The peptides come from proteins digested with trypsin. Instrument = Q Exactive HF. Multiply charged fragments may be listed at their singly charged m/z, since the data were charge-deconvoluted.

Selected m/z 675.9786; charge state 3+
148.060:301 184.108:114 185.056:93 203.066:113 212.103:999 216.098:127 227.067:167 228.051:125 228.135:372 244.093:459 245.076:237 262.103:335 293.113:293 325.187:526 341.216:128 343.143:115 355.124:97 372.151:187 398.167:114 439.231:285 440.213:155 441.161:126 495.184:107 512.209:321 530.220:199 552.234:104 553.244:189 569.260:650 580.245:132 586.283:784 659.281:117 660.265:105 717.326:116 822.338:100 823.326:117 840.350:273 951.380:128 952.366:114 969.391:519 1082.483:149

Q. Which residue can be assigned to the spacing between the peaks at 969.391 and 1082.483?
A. The spacing of 113.092 matches leucine or isoleucine (L/I), whose residue mass is 113.084.

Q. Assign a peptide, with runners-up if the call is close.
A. DQQSAFYEILNMPNLNE - very high, 99%

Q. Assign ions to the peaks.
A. y1 (148.060), y2 (262.103), y5 (586.283), y6 (717.326), b2 (244.093), b3 (372.151), b5 (530.220), b7 (840.350), b8 (969.391), b9 (1082.483), y2-NH3 (245.076), y5-NH3 (569.260), b2-NH3 (227.067), b3-NH3 (355.124), b5-H2O (512.209), b6-H2O (659.281), b6-NH3 (660.265), b7-H2O (822.338), b7-NH3 (823.326), b8-H2O (951.380), b8-NH3 (952.366), a2 (216.098), internal PN-CO (184.108), internal PN (212.103), internal LN (228.135), internal YE (293.113), internal PNL (325.187), internal ILN (341.216), internal NMP (343.143), internal PNLN (439.231)

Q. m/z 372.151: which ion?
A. What appears at m/z 372.151 is b3, namely the first 3 residues (DQQ), charge 1+.